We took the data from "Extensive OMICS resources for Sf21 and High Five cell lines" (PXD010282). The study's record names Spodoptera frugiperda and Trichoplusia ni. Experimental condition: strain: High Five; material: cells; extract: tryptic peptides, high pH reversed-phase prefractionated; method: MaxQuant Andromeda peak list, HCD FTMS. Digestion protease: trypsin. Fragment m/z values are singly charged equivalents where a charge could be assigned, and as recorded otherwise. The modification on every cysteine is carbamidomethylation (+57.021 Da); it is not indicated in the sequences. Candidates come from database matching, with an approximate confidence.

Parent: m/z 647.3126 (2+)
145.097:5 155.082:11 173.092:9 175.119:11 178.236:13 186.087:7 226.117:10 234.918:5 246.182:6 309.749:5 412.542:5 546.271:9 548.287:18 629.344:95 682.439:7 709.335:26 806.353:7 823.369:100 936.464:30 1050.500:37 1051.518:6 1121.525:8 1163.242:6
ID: ATANINYNQER (confidence 50%) or ATANLNYNQER (confidence 50%)
Mass alone cannot separate the I and L versions.
Fragment ions, assuming the first: 145.097 a2, 155.082 b2-H2O, 173.092 b2, 175.119 y1, 186.087 internal AN, 226.117 b3-H2O, 546.271 y4, 709.335 y5, 806.353 y6-NH3, 823.369 y6, 936.464 y7, 1050.500 y8, 1121.525 y9